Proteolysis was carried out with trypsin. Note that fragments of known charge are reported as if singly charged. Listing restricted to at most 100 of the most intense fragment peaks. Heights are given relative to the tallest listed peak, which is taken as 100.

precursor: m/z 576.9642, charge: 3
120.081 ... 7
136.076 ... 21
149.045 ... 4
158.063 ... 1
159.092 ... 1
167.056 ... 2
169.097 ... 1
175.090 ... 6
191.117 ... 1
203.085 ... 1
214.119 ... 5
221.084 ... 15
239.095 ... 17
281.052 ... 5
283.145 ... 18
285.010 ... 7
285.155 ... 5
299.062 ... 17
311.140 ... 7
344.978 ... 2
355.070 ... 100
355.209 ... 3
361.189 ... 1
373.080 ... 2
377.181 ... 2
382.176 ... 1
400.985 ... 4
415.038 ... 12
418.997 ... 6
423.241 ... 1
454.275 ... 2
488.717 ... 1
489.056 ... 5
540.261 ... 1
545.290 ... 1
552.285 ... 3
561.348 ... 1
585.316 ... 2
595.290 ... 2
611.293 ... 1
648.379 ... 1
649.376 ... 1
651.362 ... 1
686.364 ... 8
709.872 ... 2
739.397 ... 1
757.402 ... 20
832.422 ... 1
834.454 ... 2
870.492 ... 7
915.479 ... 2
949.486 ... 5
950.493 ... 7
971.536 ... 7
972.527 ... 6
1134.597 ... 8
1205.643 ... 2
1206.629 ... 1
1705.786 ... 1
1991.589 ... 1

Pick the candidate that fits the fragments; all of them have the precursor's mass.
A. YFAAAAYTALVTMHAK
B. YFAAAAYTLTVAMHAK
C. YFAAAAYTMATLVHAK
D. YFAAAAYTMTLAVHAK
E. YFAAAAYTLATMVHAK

E: YFAAAAYTLATMVHAK. Number of matched b and y ions: 10 for A, 10 for B, 10 for C, 10 for D and 13 for E.

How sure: high, 99%
Peaks accounted for:
y3	355.209
y4	454.275
y5	585.316
y6	686.364
y7	757.402
y8	870.492
y9	971.536
y10	1134.597
y11	1205.643
y14^2	709.872
b2	311.140
b3	382.176
b6	595.290
y7-18	739.397
a2	283.145
AAA internal	214.119
AAAA internal	285.155
FAAA internal	361.189
AAAY internal	377.181
imm(F)	120.081
imm(Y)	136.076